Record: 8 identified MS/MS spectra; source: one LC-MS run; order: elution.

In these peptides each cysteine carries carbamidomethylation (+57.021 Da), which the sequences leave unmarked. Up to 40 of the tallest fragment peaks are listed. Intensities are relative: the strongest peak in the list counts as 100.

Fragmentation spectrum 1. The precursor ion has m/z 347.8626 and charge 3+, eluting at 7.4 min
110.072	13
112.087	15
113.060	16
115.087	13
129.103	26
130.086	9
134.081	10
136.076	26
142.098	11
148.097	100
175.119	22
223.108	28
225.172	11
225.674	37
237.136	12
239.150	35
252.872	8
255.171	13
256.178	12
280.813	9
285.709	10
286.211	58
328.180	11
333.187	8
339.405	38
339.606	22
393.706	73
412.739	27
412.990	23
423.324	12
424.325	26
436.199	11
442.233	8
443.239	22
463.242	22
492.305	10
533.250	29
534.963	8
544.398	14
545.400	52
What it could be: {"VRPRPTCR": 0.98}
Modifications: only the fixed ones | Formula: C42H76N18O11S | Share of listed intensity explained: 27%
Assignments:
- y6(2+), 393.71
- b2-NH3, 239.15
- y4, 533.25
- y1, 175.12
- y7-NH3(2+), 463.24
- imm R-NH3, 112.09
- b4(2+), 255.17
- b2, 256.18
- y3, 436.20
- b4-NH3, 492.31

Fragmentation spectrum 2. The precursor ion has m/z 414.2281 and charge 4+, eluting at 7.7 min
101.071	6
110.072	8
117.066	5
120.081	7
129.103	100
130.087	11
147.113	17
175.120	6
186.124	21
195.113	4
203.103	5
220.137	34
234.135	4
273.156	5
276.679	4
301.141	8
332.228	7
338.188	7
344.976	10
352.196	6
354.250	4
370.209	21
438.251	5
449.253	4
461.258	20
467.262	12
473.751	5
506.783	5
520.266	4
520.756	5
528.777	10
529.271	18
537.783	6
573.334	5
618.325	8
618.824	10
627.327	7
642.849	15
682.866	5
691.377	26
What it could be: {"SGKPPLQNNEKEGKK": 0.99}
Modifications: none | Formula: C70H120N22O24 | Share of listed intensity explained: 70%
Assignments:
- y1-H2O, 129.10
- y12(2+), 691.38
- b4, 370.21
- GK internal, 186.12
- y12(3+), 461.26
- y9-NH3(2+), 529.27
- y1, 147.11
- y11(2+), 642.85
- b5, 467.26
- y1-NH3, 130.09
- y9-H2O(2+), 528.78
- y3, 332.23
- imm Q, 101.07
- b4-H2O, 352.20
- y9(2+), 537.78
- y8(2+), 473.75
- a2, 117.07
- y12-NH3(2+), 682.87
- b3, 273.16
- b5-H2O, 449.25
- PP internal, 195.11
- b5(2+), 234.14

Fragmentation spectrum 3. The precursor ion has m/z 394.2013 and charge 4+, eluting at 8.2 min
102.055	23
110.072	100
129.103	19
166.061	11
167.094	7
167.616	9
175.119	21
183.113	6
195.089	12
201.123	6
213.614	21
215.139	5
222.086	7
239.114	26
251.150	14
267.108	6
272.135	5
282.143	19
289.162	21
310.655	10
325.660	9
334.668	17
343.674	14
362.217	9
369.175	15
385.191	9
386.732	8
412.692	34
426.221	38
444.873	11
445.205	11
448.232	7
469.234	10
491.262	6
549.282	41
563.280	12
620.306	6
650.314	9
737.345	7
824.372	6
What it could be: {"KLHEELSSSHHNR": 0.99}
Modifications: none | Formula: C65H104N24O22 | Share of listed intensity explained: 74% | Species: Homo sapiens
Assignments:
- imm H, 110.07
- y3, 426.22
- y7(2+), 412.69
- HE-CO internal, 239.11
- imm E, 102.06
- y1, 175.12
- y2, 289.16
- y3(2+), 213.61
- y4(2+), 282.14
- y6(2+), 369.18
- LH internal, 251.15
- y4, 563.28
- y11(3+) isotope, 445.21
- y11(3+), 444.87
- y8(2+), 469.23
- b5-NH3(2+), 310.66
- y5(2+), 325.66
- b3-NH3, 362.22
- y5, 650.31
- y6, 737.35
- y7, 824.37
- LS-H2O internal, 183.11
- LS internal, 201.12
- b5-NH3, 620.31
- b4-NH3, 491.26
- HE internal, 267.11
- y2-NH3, 272.14

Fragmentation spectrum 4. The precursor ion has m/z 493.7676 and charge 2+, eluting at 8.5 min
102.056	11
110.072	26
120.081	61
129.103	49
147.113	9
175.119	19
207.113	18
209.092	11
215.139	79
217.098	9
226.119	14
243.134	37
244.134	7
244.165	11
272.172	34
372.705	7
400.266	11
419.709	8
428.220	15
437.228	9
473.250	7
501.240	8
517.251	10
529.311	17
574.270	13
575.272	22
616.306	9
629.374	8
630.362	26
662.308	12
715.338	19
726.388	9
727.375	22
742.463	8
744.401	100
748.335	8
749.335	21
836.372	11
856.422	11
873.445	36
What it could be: {"LENTERPK": 0.99}
Modifications: none | Formula: C41H71N13O15 | Share of listed intensity explained: 57% | Species: Homo sapiens
Assignments:
- y6, 744.40
- a2, 215.14
- y1-H2O, 129.10
- b2, 243.13
- y7, 873.45
- y5, 630.36
- y6-NH3, 727.38
- y4, 529.31
- y7-H2O(2+), 428.22
- y2, 244.17
- y3, 400.27
- imm E, 102.06
- y7-NH3, 856.42
- y6-H2O, 726.39
- y1, 147.11
- y7(2+), 437.23
- NTER internal, 501.24
- y6(2+), 372.71

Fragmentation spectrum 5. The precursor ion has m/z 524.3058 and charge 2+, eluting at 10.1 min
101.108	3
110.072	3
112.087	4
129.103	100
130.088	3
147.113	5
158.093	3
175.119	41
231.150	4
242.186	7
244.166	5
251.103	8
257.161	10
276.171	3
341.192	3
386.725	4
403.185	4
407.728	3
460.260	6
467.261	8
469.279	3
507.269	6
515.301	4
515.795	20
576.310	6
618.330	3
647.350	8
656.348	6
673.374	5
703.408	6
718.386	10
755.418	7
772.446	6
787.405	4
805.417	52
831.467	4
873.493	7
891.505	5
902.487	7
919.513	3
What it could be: {"KFVNEVRR": 0.99}
Modifications: none | Formula: C46H78N16O12 | Share of listed intensity explained: 33%
Assignments:
- y1, 175.12
- precursor-NH3(2+), 515.80
- b7, 873.49
- y6-NH3, 755.42
- y7-NH3, 902.49
- y6, 772.45
- y7(2+), 460.26
- y5-NH3, 656.35
- y5, 673.37
- precursor-H2O(2+), 515.30
- imm R-NH3, 112.09
- y6(2+), 386.73
- y1-NH3, 158.09
- y7, 919.51
- b5, 618.33
- b2, 276.17
- a1, 101.11
Likely co-fragmented peptide: LKSAASLNSR (2+, m/z 523.80): b2 242.19, y5 576.31, y6 647.35, y7 718.39, y8 805.42

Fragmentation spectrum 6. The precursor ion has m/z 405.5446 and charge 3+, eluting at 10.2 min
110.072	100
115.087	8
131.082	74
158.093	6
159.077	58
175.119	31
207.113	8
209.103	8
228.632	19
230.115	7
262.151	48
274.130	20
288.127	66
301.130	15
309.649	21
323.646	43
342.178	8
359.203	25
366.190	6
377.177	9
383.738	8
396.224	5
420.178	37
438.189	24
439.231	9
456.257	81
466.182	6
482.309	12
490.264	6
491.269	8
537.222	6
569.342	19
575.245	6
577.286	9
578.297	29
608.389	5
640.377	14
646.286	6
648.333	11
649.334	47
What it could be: {"HYHHALPPSR": 0.99}
Modifications: none | Formula: C55H79N19O13 | Share of listed intensity explained: 61% | Species: Homo sapiens
Assignments:
- imm H, 110.07
- y4, 456.26
- b4(2+), 288.13
- y2, 262.15
- b5(2+), 323.65
- b3-H2O, 420.18
- y1, 175.12
- y3, 359.20
- b3, 438.19
- y4(2+), 228.63
- y5, 569.34
- b2, 301.13
- y6, 640.38
- y4-NH3, 439.23
- y3-NH3, 342.18
- HA internal, 209.10
- b4, 575.25
- y1-NH3, 158.09
- b5, 646.29

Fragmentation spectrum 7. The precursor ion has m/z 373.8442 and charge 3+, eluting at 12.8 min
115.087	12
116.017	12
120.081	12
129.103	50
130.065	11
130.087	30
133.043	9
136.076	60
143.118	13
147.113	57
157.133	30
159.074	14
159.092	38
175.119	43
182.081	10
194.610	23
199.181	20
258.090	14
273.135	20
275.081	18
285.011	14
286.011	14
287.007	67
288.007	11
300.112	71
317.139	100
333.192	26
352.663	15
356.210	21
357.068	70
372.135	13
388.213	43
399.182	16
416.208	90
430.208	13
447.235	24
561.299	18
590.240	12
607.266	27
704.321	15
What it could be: {"CRVPCNWK": 0.99}
Modifications: only the fixed ones | Formula: C47H74N16O12S2 | Share of listed intensity explained: 59% | Species: Homo sapiens
Assignments:
- b2, 317.14
- b3, 416.21
- b2-NH3, 300.11
- y1, 147.11
- y1-H2O, 129.10
- a3, 388.21
- imm W, 159.09
- y1-NH3, 130.09
- y4, 607.27
- y2, 333.19
- y3, 447.24
- CN internal, 275.08
- b3-NH3, 399.18
- y5, 704.32
- y5(2+), 352.66
- b2(2+), 159.07
- PC internal, 258.09
- y3-NH3, 430.21
- PCN internal, 372.14
- y4-NH3, 590.24
- a1, 133.04

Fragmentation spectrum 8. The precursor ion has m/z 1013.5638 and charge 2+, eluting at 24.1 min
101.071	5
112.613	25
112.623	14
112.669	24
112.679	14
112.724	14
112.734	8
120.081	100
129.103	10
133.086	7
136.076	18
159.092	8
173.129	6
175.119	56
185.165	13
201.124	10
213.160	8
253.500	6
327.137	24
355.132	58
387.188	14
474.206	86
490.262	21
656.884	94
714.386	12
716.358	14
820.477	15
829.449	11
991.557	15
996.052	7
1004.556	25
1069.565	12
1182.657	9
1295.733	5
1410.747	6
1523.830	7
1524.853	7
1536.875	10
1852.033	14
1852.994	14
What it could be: {"VTGEVLDILTRLPESVER": 0.90}
Modifications: none | Formula: C88H152N24O30 | Share of listed intensity explained: 41% | Species: Homo sapiens
Assignments:
- y11(2+), 656.88
- y1, 175.12
- precursor-H2O(2+), 1004.56
- y4, 490.26
- y14(2+), 820.48
- y6, 716.36
- b4, 387.19
- VL-CO internal, 185.17
- y9-NH3, 1069.57
- y7, 829.45
- b14, 1536.88
- b2, 201.12
- y10-NH3, 1182.66
- VL internal, 213.16
- y13-NH3, 1523.83
- y12-NH3, 1410.75
- a2, 173.13
- y11-NH3, 1295.73

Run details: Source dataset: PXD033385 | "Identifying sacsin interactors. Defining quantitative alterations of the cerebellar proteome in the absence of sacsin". Organisms in this study: Homo sapiens and Mus musculus. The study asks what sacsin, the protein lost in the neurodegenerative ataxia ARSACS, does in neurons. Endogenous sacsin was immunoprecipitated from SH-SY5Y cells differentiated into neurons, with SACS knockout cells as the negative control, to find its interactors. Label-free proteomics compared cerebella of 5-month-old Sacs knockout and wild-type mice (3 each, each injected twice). Proteins were digested with trypsin. Acquired with HCD fragmentation.